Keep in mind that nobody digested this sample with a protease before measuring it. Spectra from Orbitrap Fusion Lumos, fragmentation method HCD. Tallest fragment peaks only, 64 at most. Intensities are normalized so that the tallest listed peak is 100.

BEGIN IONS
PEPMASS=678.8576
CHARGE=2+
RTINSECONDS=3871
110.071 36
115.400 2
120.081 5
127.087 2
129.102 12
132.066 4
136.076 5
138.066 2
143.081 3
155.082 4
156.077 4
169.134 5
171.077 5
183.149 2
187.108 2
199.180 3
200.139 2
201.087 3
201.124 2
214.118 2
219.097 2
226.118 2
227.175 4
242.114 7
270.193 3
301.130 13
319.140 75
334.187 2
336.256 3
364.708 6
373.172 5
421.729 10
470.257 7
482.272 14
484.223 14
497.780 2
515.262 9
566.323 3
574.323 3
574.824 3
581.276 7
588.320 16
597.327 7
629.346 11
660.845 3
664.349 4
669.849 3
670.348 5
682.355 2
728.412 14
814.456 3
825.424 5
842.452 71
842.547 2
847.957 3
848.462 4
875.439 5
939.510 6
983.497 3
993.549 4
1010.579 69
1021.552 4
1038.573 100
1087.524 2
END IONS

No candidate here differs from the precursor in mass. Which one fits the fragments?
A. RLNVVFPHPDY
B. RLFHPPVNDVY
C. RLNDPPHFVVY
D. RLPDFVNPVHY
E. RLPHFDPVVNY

Answer: D
Totals of matched b and y ions: 4 for A, 3 for B, 4 for C, 15 for D and 3 for E.

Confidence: 0.99
Fragment annotation: 1038.573 -> b9, 319.140 -> y2, 842.452 -> b7, 1010.579 -> a9, 110.071 -> imm(H), 588.320 -> b10²⁺, 482.272 -> b4, 728.412 -> b6, 301.130 -> y2-H2O, 629.346 -> b5, 421.729 -> b7²⁺, 515.262 -> y4, 470.257 -> b8²⁺, 364.708 -> b6²⁺, 939.510 -> b8, 120.081 -> imm(F), 136.076 -> imm(Y), 875.439 -> y7, 825.424 -> b7-NH3, 670.348 -> parent-NH3²⁺, 1021.552 -> b9-NH3, 669.849 -> parent-H2O²⁺, 814.456 -> a7, 270.193 -> b2, 334.187 -> int(PVH), 214.118 -> int(VN), 1087.524 -> y9